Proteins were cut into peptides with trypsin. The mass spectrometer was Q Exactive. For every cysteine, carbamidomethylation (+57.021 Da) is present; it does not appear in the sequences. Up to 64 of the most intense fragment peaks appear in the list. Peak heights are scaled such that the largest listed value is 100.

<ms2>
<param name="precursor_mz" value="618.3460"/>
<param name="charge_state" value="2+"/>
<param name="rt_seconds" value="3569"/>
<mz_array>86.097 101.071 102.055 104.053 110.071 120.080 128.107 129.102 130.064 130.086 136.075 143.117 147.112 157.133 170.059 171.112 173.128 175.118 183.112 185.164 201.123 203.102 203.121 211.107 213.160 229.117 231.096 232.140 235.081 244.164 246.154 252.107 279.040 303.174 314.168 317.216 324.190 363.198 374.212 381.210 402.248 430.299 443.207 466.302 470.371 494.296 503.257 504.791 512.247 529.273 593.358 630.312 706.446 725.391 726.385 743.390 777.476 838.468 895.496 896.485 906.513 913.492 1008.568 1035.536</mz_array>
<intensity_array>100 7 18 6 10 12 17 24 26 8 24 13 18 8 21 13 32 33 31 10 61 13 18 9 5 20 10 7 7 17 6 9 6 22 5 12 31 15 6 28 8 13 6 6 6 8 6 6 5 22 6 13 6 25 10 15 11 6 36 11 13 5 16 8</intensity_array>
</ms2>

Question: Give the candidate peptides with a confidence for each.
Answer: VTEEALYLGIK
How sure: 0.99
Competing matches: -

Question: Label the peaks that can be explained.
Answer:
m/z 86.097: imm(L/I)
m/z 102.055: imm(E)
m/z 129.102: y1-H2O
m/z 130.086: y1-NH3
m/z 136.075: imm(Y)
m/z 147.112: y1
m/z 173.128: a2
m/z 183.112: b2-H2O
m/z 201.123: b2
m/z 314.168: int(EAL)
m/z 317.216: y3
m/z 430.299: y4
m/z 593.358: y5
m/z 706.446: y6
m/z 777.476: y7
m/z 906.513: y8

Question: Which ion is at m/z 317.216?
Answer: The peak at m/z 317.216 is assigned to y3, which represents the last 3 residues (GIK), charge 1+.

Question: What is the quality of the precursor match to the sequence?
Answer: Referenced to the computed m/z of 618.3477, the error is -2.8 ppm.